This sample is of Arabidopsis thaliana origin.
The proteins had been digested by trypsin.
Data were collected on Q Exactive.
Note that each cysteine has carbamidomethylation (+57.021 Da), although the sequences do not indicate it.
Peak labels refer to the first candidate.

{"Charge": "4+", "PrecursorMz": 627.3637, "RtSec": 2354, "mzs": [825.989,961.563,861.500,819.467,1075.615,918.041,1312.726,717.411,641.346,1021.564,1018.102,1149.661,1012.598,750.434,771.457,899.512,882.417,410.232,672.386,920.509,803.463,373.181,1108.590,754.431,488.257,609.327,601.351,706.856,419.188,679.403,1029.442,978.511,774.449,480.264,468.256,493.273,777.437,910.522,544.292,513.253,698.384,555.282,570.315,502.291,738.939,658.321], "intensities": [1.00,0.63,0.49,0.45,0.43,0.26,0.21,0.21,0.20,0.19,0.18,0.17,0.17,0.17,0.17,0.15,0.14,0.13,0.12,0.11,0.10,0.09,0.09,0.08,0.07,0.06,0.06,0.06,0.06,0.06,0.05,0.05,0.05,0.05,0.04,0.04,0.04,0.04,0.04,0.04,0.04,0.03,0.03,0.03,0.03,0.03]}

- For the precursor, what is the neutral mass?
  2505.426 Da, i.e. (m/z − 1.00728) × 4.

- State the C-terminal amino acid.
  Lysine, i.e. K.

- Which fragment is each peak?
  y4+ (488.257) | y5+ +L (601.351) | y6+ +A (672.386) | y7+ +V (771.457) | y8+ +Q (899.512) | y9+ +L (1012.598) | y10+ +H (1149.661) | y11+ +Y (1312.726) | y14++ +PKL (825.989) | y15++ +A (861.500) | y17++ +SL (961.563) | y18++ +L (1018.102) | y19++ +D (1075.615) | y19+++ (717.411) | y20+++ +V (750.434) | b13++ (679.403) | b17++ (918.041) | y7-NH3+ (754.431)

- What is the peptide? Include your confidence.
    VSAVDLSLAPKLYHLQVALGHFK (confident, 99%)
Apparently also in the isolation window: FSTTPLSDIFK (2+, m/z 628.33): y5+ (609.327) | y7+ (819.467) | y8+ (920.509) | y9+ (1021.564) | y10+ (1108.590)